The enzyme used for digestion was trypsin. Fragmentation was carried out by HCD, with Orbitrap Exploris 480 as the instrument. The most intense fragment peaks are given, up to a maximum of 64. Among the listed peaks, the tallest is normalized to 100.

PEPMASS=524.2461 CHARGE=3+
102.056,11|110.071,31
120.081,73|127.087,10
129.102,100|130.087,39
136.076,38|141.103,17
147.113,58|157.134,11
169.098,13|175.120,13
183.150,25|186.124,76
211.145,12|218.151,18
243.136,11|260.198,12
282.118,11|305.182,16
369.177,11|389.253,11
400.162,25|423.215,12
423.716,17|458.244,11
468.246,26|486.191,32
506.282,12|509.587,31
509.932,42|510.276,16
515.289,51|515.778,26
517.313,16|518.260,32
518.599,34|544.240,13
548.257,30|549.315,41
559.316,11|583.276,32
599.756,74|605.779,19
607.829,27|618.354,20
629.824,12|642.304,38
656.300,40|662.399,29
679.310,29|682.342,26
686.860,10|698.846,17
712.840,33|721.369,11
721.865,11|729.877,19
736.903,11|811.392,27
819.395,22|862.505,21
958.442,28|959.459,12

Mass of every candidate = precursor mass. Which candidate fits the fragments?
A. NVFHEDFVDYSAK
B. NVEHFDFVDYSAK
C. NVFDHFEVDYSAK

C
b and y ions matched in the spectrum: 8 for A, 7 for B and 11 for C.

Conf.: 0.99
Assigned peaks:
102.056  imm E
110.071  imm H
120.081  imm F
129.102  y1-H2O
130.087  y1-NH3
136.076  imm Y
147.113  y1
186.124  a2
218.151  y2
305.182  y3
400.162  internal-FDH
468.246  y4
548.257  y9++
583.276  y5
605.779  y10++
679.310  y11++
682.342  y6
811.392  y7
958.442  y8